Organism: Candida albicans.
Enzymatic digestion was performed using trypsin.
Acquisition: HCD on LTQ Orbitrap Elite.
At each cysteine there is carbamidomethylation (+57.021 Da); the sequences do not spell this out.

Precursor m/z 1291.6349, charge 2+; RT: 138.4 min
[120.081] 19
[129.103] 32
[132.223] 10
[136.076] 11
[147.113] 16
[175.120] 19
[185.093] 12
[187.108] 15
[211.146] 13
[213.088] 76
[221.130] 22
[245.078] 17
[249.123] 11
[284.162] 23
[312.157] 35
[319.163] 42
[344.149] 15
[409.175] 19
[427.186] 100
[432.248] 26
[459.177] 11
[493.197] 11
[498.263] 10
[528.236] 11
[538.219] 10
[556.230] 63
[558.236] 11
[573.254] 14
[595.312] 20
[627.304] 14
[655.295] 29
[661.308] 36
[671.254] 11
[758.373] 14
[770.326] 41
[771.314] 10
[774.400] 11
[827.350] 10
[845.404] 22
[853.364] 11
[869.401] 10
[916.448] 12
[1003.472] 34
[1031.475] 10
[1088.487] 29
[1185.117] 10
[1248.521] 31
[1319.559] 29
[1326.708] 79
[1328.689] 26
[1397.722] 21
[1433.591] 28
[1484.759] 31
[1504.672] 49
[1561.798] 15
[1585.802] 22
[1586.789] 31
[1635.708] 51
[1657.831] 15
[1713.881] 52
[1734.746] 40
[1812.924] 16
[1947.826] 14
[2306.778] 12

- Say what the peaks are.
  147.113 [y1], 319.163 [y3], 432.248 [y4], 595.312 [y5], 758.373 [y6], 845.404 [y7], 916.448 [y8], 1003.472 [y9], 1326.708 [y12], 1397.722 [y13], 1484.759 [y14], 1585.802 [y15], 1713.881 [y17], 1812.924 [y18], 312.157 [b3], 427.186 [b4], 770.326 [b7], 869.401 [b8], 129.103 [y1-H2O], 409.175 [b4-H2O], 1561.798 [b16-H2O], 187.108 [a2], 284.162 [a3], 185.093 [int(PD-CO)], 211.146 [int(PL)], 213.088 [int(PD)], 245.078 [int(DE)], 344.149 [int(VDE)], 459.177 [int(DVDE)], 556.230 [int(PDVDE)], 655.295 [int(PDVDEV)], 136.076 [imm Y]

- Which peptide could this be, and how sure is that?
  DVPDVDEVGATSAPLLSASYYIGDK
Confidence: fairly confident
Close rivals: -

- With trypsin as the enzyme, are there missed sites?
  Count: 0.